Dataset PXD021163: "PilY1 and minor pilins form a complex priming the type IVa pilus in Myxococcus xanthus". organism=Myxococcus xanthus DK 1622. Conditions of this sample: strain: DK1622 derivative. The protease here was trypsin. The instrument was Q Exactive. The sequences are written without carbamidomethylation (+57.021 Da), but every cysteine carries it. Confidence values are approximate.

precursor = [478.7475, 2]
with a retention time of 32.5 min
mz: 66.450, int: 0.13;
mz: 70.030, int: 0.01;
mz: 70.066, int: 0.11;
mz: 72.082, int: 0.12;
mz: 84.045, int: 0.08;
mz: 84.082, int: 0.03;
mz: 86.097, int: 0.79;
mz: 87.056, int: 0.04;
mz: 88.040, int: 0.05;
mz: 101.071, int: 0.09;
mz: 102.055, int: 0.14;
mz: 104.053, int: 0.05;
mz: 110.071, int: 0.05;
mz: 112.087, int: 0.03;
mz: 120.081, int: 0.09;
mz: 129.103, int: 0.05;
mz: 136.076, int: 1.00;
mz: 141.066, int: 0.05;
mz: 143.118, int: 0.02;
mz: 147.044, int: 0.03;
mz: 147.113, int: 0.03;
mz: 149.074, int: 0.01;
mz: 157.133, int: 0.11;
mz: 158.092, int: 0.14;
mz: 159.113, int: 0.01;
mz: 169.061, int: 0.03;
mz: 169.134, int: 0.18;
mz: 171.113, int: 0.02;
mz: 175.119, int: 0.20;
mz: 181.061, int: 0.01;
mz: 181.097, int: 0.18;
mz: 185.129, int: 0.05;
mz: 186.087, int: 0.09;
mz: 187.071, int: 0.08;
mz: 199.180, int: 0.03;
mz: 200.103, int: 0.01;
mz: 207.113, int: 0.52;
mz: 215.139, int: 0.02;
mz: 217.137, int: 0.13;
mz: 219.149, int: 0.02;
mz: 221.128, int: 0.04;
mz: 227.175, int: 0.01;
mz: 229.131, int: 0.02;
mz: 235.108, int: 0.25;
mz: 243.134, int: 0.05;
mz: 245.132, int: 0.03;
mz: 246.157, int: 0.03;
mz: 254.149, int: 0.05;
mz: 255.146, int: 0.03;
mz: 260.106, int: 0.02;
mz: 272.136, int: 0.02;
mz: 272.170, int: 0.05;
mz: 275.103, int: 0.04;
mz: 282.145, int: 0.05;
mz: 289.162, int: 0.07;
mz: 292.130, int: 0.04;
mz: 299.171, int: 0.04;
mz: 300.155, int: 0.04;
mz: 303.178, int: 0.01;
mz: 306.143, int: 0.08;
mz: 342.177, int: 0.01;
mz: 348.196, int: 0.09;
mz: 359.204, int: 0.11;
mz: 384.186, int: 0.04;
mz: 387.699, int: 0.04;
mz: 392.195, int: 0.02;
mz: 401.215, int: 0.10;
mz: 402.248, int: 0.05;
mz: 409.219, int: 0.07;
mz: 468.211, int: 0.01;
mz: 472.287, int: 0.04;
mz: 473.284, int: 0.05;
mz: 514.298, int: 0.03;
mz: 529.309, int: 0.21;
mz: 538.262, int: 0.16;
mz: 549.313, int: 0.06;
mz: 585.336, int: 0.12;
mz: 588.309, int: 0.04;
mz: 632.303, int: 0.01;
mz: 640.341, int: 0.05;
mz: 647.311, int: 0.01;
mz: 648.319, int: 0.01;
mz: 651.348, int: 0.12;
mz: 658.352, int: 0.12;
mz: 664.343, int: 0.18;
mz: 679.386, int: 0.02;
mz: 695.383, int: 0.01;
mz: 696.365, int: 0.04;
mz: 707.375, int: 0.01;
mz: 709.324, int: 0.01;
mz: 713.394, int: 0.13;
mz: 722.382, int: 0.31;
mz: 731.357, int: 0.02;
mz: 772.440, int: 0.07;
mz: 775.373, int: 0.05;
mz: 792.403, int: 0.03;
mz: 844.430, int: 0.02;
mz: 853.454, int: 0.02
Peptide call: AYAIEYAR
Estimated probability: 0.99
Mods: none | Theoretical neutral mass: 955.4763 Da | Share of listed intensity explained: 52% | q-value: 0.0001 | Taxon: Myxococcus xanthus | Measured neutral mass: 955.480 Da | Residues the ladder does not order: A1-Y2
Labelled peaks: Imm-Y at 136.076 | Imm-L/I at 86.097 | a2 at 207.113 | y6 at 722.382 | b2 at 235.108 | y1 at 175.119 | y4 at 538.262 | Imm-E at 102.055 | y1-NH3 at 158.092 | y5 at 651.348 | int. AI-CO at 157.133 | b4-H2O at 401.215 | Imm-E-H2O at 84.045 | b3 at 306.143 | y3 at 409.219 | int. IE at 243.134 | int. AI at 185.129 | Imm-R-NH3 at 112.087 | y2 at 246.157 | y2-NH3 at 229.131 | int. IE-CO at 215.139 | y3-NH3 at 392.195